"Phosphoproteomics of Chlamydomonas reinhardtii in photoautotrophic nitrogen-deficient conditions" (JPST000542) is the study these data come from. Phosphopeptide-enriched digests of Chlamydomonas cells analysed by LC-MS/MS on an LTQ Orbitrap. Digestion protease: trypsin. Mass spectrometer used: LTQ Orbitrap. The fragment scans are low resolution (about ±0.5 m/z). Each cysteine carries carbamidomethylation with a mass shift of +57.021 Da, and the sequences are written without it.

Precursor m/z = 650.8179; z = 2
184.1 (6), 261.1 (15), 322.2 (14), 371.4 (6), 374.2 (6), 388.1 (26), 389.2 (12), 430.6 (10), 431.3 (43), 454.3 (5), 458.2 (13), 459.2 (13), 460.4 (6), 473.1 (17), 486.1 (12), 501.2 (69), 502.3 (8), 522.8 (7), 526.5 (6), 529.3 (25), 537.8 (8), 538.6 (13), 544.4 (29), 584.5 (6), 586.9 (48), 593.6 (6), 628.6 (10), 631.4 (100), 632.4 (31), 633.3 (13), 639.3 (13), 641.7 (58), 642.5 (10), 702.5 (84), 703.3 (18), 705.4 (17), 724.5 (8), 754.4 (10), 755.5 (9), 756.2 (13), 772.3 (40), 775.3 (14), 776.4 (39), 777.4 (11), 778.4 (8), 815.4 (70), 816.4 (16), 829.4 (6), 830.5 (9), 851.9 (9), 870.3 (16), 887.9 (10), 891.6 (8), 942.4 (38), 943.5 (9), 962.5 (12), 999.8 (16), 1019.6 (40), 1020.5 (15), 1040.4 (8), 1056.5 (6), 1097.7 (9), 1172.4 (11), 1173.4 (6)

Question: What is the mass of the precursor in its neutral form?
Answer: 1299.621 Da, which is the difference m/z − 1.00728 multiplied by 2.

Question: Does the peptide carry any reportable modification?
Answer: Yes. To be listed: phosphorylation on S1.

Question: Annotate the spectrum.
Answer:
- b3-H3PO4, 184.1
- y3, 261.1
- y4, 374.2
- b5-H3PO4, 388.1
- y5, 431.3
- a5, 458.2
- b5, 486.1
- b6-H3PO4, 501.2
- b6-H3PO4 M+1, 502.3
- y6-H2O, 526.5
- y6, 544.4
- y7, 631.4
- y7 M+1, 632.4
- precursor-H2O^2, 641.7
- y8, 702.5
- y8 M+1, 703.3
- b9-H3PO4, 772.3
- y9, 815.4
- y9 M+1, 816.4
- b10-H3PO4, 829.4
- b9, 870.3
- b11-H3PO4, 942.4
- b11-H3PO4 M+1, 943.5
- y10, 962.5
- y11, 1019.6
- y11 M+1, 1020.5
- b11, 1040.4
- b13-H3PO4, 1056.5

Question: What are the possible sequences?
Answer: S[Phospho]GGGFLASLGLGGK
ID confidence: 0.99

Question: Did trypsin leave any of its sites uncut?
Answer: Zero.

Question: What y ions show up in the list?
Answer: y3, y4, y5, y6, y7, y8, y9, y10 and y11.

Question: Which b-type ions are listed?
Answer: b5, b9 and b11.